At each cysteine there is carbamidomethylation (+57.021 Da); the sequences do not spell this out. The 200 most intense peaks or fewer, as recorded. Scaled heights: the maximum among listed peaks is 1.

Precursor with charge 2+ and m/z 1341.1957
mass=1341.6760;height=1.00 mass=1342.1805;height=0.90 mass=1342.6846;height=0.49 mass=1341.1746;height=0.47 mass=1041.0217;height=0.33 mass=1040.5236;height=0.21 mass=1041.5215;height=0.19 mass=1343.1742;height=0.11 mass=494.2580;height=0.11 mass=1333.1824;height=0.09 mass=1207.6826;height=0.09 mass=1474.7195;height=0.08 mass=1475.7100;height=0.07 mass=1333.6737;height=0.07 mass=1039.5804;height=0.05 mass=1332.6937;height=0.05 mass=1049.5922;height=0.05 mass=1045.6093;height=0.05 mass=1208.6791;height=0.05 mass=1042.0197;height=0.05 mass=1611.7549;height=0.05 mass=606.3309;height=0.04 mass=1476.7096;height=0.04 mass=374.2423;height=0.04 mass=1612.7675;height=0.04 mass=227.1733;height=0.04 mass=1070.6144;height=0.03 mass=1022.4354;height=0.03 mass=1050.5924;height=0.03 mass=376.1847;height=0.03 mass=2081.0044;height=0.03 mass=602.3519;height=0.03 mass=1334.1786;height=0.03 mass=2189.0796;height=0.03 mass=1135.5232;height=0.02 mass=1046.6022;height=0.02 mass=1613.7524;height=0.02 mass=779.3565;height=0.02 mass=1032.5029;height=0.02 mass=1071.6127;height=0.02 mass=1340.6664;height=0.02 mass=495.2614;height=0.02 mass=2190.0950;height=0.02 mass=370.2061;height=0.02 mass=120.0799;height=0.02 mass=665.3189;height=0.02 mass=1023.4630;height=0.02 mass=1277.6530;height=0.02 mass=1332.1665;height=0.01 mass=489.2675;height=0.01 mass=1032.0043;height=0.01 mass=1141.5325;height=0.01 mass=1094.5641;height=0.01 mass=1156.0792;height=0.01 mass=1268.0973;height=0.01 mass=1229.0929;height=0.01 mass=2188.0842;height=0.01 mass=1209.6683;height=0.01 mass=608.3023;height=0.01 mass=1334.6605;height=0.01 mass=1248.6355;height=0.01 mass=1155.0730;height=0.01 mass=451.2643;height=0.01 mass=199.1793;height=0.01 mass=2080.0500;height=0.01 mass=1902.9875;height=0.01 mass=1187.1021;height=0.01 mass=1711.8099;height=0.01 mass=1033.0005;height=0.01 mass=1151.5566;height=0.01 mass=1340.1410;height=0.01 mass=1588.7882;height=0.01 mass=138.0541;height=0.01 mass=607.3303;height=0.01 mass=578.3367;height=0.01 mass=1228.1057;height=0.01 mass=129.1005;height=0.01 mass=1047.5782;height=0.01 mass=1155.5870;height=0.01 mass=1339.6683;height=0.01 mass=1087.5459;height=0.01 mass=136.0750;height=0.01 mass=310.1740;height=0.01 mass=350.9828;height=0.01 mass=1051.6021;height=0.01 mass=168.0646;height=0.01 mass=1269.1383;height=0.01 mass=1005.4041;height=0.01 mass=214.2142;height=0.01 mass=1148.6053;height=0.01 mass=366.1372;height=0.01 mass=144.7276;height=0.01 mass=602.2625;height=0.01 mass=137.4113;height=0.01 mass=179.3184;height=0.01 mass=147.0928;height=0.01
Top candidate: ILFLDPSGKVHPEIINENGNPSYK
Probability: 0.99
Chemical formula: C122H189N31O37
Theoretical neutral mass: 2680.3861 Da
Error: -3.4 ppm
Matched intensity: 32%
Cleavages seen: 13 of 23
Organism: Homo sapiens
Explained peaks: y19++ iso1 = 1041.0217 | y19++ = 1040.5236 | y19++ iso2 = 1041.5215 | y4 = 494.2580 | b11 = 1207.6826 | y13 = 1474.7195 | p-NH3++ = 1332.6937 | b11 iso1 = 1208.6791 | y19++ iso3 = 1042.0197 | y14 = 1611.7549 | int. PSGKVH = 606.3309 | b3 = 374.2423 | y14 iso1 = 1612.7675 | b2 = 227.1733 | b10 = 1070.6144 | y9 = 1022.4354 | int. FLD = 376.1847 | b5 = 602.3519 | b20 iso1 = 2189.0796 | y10 = 1135.5232 | y7 = 779.3565 | y19-NH3++ iso1 = 1032.5029 | b10 iso1 = 1071.6127 | y4 iso1 = 495.2614 | b20 iso2 = 2190.0950 | int. PSGK = 370.2061 | immonium F = 120.0799 | y6 = 665.3189 | p-H2O++ = 1332.1665 | int. LFLD = 489.2675 | y19-NH3++ = 1032.0043 | b20++ = 1094.5641 | b20 = 2188.0842 | y5 = 608.3023 | y11 = 1248.6355 | a2 = 199.1793 | y19 = 2080.0500 | b17 = 1902.9875 | y19-NH3++ iso2 = 1033.0005 | int. PSGKVH iso1 = 607.3303 | y22++ = 1228.1057 | y1-H2O = 129.1005 | immonium Y = 136.0750 | y2 = 310.1740 | y9-NH3 = 1005.4041

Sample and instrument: The sample derives from Homo sapiens. Digestion: trypsin. Fragmentation method: HCD.